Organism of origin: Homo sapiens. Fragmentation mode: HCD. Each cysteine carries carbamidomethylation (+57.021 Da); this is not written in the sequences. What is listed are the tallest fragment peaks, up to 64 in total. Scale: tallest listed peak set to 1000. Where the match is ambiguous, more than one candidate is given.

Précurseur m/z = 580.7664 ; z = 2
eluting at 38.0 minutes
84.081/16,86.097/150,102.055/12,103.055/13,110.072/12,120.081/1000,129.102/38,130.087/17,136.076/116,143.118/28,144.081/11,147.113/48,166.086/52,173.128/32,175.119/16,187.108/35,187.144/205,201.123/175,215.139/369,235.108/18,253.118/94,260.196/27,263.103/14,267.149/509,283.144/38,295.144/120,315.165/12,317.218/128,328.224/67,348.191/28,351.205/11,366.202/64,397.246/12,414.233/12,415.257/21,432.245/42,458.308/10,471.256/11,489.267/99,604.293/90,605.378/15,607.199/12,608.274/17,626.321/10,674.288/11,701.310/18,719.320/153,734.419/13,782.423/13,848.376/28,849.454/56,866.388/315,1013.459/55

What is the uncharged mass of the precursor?
Take the m/z, subtract 1.00728, multiply what remains by 2, and you get 1159.518 Da.

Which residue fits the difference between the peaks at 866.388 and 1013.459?
Gap: 147.071 | Match: phenylalanine (F) | Residue mass: 147.068

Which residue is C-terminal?
K, that is, lysine.

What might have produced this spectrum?
FFFDDGN[+0.9840]GLK (confident)

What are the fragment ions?
120.081,immonium F
267.149,a2
866.388,y8
719.320,y7
86.097,immonium L/I
317.218,y3
295.144,b2
489.267,y5
604.293,y6
1013.459,y9
147.113,y1
432.245,y4
129.102,y1-H2O
848.376,y8-H2O
260.196,y2
701.310,y7-H2O
235.108,int FD-CO
130.087,y1-NH3
84.081,immonium K-NH3
263.103,int FD
414.233,y4-H2O

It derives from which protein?
Signal peptidase complex subunit 3 (SPCS3, P61009), residues 128 to 137.

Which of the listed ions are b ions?
b2.

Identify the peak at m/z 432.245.
The signal at m/z 432.245 is annotated y4: the last 4 residues (NGLK), charge 1+.